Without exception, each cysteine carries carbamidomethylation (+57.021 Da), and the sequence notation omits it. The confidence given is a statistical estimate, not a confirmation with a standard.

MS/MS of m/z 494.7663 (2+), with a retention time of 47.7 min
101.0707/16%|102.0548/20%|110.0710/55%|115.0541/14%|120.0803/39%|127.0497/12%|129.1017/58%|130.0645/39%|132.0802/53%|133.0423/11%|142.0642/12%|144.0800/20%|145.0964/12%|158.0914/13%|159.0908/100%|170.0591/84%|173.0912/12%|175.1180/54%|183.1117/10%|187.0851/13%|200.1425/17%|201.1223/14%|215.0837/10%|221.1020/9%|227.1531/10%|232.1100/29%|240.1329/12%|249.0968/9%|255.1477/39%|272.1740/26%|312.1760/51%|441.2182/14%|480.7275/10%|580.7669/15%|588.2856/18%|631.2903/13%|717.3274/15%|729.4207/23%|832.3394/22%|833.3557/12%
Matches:
1. CVDIQVVR [highly likely, 90%]
Calculated monoisotopic mass: 987.5172 Da | Bonds covered: 2 of 7 | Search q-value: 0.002 | Protein: 26S proteasome non-ATPase regulatory subunit 13 (bma-rpn-9, A0A0H5S6A6) | Taxon: Brugia malayi | Order not shown by the fragments: C1-V2, D3-V7
Ions assigned: 175.1180 y1, 232.1100 a2, 729.4207 y6, 101.0707 imm. Q, 158.0914 y1-NH3, 133.0423 a1

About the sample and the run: The sample was sourced from Brugia malayi. Experimental condition: material: microfilariae; time: microfilariae; treatment: PNGase F deglycosylation in 18O water; extract: total tryptic peptides (no enrichment). Cleavage enzyme: trypsin. Acquisition: HCD on Q Exactive.